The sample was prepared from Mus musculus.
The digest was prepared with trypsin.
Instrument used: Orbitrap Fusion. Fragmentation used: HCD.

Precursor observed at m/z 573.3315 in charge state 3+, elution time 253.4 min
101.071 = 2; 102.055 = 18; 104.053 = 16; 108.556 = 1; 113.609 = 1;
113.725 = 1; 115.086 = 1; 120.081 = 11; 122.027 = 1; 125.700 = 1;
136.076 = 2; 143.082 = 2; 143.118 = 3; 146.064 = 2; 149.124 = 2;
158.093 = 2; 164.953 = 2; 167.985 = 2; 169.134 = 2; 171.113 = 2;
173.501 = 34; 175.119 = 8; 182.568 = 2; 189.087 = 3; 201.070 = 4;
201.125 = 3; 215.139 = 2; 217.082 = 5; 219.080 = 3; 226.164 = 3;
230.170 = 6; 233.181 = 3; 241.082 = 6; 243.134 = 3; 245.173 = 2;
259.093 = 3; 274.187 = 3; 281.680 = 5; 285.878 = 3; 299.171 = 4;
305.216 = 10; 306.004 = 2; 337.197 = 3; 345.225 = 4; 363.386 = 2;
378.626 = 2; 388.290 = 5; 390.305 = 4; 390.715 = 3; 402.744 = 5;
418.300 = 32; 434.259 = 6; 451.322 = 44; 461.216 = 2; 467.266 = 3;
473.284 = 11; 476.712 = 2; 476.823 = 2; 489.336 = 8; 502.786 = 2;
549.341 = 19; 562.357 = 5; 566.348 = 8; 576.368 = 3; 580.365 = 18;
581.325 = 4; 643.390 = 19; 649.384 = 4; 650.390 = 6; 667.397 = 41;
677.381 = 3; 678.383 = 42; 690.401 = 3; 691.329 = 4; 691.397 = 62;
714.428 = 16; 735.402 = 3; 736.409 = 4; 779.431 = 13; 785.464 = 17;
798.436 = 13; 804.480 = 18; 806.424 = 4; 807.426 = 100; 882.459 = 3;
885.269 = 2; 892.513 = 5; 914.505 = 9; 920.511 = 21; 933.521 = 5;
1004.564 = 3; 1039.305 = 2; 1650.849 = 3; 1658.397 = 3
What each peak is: Imm-Q = 101.071; Imm-E = 102.055; y1-NH3 = 158.093; y1 = 175.119; y2 = 274.187; internal AVQ = 299.171; tag ion = 305.216; y3 = 345.225; a1 = 390.305; b1 = 418.300; y4 = 473.284; b2 = 489.336; b3 = 576.368; y6 = 643.390; b4 = 691.397; y7 = 714.428; y8 = 785.464; b5 = 804.480; y9 = 914.505; b6 = 933.521; b7 = 1004.564
Candidate peptides: {"[TMTpro]-LASDIEAAAVQAVR": 0.99}
Modified residues: a TMTpro tag on the N-terminus
Chemical formula: C68[13C]7H129N19[15N]2O24
Mass error: +1.9 ppm
Explained intensity: 32%
Bond coverage: 12 of 13
Protein's organism: Mus musculus
Apparently also in the isolation window: [TMTpro]-LMEEIMSEK[TMTpro] [z=3] - y1 = 451.322; b2 = 549.341; y2 = 580.365; y3 = 667.397; b3 = 678.383; y4 = 798.436; b4 = 807.426; b5 = 920.511